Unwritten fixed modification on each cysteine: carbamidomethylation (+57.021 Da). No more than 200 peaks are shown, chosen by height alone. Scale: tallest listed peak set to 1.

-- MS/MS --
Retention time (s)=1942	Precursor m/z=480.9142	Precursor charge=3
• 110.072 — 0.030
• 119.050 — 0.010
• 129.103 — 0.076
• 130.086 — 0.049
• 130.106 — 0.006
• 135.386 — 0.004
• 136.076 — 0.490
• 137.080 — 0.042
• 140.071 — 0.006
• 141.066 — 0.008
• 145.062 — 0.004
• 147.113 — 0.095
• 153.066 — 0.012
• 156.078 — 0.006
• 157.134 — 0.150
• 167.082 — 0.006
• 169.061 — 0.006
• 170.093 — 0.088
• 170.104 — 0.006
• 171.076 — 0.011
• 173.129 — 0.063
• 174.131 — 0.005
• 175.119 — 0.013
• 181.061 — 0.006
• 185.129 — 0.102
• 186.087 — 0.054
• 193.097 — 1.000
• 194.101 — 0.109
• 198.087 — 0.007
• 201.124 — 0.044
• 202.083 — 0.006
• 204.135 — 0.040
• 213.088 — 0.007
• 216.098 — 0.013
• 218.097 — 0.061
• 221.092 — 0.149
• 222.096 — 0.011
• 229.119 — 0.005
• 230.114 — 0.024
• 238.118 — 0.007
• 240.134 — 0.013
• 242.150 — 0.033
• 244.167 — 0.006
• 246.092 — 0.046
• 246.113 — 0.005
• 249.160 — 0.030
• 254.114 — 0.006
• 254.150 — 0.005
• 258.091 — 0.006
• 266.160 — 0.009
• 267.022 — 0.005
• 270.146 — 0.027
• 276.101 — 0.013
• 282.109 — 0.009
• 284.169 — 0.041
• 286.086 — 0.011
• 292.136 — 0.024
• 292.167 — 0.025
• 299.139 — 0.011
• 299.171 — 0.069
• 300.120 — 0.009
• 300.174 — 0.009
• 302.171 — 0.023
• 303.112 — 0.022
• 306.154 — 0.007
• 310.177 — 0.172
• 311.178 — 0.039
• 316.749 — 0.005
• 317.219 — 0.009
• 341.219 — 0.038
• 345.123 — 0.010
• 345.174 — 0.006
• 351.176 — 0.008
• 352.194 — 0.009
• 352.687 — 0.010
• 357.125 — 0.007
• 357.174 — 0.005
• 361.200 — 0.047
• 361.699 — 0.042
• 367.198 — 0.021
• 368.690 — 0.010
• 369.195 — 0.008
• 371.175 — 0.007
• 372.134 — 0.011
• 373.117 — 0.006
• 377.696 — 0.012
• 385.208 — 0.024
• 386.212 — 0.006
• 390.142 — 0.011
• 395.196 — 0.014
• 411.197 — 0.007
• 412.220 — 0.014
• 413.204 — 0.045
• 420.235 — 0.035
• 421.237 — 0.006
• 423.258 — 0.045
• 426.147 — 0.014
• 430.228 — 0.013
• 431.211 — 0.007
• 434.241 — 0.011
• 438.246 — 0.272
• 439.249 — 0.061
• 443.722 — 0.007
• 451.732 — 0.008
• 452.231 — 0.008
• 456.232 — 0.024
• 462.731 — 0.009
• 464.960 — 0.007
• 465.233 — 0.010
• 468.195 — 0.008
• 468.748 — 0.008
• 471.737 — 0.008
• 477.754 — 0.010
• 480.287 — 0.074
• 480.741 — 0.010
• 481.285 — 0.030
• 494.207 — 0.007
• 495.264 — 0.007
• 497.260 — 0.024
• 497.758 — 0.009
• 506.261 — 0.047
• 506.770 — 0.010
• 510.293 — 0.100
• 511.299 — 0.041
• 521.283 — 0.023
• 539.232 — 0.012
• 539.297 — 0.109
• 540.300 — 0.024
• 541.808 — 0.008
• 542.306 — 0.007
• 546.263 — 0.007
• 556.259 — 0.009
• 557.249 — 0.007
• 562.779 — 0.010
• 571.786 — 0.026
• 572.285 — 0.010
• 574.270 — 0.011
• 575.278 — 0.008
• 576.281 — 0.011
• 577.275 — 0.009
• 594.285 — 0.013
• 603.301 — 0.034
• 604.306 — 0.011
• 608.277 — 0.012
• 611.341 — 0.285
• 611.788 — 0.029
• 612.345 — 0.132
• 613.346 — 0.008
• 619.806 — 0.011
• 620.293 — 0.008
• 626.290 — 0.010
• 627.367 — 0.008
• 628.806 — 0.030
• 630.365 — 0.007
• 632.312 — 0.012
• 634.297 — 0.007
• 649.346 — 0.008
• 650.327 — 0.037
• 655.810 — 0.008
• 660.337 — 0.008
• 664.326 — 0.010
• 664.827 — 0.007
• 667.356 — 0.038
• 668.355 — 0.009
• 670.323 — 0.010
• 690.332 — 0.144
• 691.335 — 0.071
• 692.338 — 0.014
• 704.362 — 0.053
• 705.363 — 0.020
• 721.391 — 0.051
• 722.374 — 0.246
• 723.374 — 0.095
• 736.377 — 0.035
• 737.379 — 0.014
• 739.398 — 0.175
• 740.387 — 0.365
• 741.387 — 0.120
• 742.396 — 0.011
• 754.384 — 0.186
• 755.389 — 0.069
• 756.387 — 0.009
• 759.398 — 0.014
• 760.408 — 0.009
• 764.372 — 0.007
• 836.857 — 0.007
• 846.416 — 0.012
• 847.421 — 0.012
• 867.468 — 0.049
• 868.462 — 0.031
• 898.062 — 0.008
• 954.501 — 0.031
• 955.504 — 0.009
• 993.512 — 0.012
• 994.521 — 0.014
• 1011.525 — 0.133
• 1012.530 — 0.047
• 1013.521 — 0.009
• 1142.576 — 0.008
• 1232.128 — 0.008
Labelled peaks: immonium H 110.072, y1-H2O 129.103, y1-NH3 130.086, y1-H2O isotope 130.106, y1 147.113, a2 157.134, b2 185.129, internal MGS-H2O 258.091, y2-H2O 266.160, y5++ 270.146, internal MGS 276.101, y2 284.169, b3 299.171, b3 isotope 300.174, internal NMG 303.112, y7-H2O++ 368.690, y7-H2O++ isotope 369.195, y7++ 377.696, internal NMGS 390.142, y4-H2O 420.235, y4-H2O isotope 421.237, internal LSQT 430.228, y8++ 434.241, y4 438.246, y4 isotope 439.249, y9-H2O++ 468.748, y9++ 477.754, y10-H2O++ 497.260, y10-H2O++ isotope 497.758, y10++ 506.261, y5-H2O 521.283, y5 539.297, y5 isotope 540.300, b6-H2O 556.259, y11-H2O++ 562.779, y11++ 571.786, y11++ isotope 572.285, b6 574.270, b6 isotope 575.278, y12-H2O++ 619.806, y12-NH3++ 620.293, y12++ 628.806, y6-H2O 649.346, y6-NH3 650.327, y13-NH3++ 655.810, y13++ 664.326, y13++ isotope 664.827, y6 667.356, y6 isotope 668.355, b7-NH3 670.323, y7-H2O 736.377, y7-H2O isotope 737.379, y7 754.384, y7 isotope 755.389, y7 2nd isotope 756.387, y8 867.468, y9 954.501, y9 isotope 955.504, y10-H2O 993.512, y10-H2O isotope 994.521, y10 1011.525, y10 isotope 1012.530, y11 1142.576
Plausible peptides:
- LANMGSLSQTPGHK (confidence 0.99)
Precursor mass error: +1.2 ppm; Matched intensity: 28%; Cleavages seen: 12 of 13; From protein: Ataxin-1 (ATXN1, P54253); Protein's organism: Homo sapiens; Measured neutral mass: 1439.721 Da; Order not shown by the fragments: P11-G12

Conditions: Organism(s): Homo sapiens. Fragmented using HCD.